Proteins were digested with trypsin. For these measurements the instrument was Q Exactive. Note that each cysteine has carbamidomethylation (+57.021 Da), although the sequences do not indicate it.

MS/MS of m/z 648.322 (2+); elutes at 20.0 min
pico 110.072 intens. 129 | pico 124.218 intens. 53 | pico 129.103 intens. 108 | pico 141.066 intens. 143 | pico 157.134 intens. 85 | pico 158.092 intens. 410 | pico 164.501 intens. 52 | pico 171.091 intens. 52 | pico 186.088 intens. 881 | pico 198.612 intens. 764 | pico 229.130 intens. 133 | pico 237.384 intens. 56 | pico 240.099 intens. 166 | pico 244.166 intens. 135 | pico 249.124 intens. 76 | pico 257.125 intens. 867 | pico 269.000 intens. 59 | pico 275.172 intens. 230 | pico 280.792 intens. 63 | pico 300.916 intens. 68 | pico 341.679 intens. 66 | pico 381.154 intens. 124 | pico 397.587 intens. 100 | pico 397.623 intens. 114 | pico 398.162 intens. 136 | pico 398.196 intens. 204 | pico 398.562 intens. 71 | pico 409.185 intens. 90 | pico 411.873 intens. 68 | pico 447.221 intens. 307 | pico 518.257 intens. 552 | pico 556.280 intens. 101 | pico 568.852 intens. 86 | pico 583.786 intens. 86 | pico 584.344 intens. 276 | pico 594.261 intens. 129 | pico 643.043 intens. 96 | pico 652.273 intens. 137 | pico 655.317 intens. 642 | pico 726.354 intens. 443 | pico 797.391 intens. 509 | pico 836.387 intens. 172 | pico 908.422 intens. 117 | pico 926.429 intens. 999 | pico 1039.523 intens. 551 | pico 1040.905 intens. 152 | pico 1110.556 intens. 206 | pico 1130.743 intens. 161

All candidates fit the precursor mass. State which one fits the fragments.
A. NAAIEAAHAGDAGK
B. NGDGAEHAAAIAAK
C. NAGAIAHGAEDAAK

A = NAAIEAAHAGDAGK. Compare the matched b and y ions: 11 for A, 0 for B and 2 for C.

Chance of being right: 0.99
Annotated peaks:
- H immonium, 110.072
- y1-H2O, 129.103
- a2, 158.092
- b2, 186.088
- a3, 229.130
- b3-NH3, 240.099
- b3, 257.125
- y3, 275.172
- HAGD internal, 381.154
- EAAH internal, 409.185
- y5, 447.221
- y6, 518.257
- y7, 655.317
- y8, 726.354
- y9, 797.391
- y10-H2O, 908.422
- y10, 926.429
- y11, 1039.523
- y12, 1110.556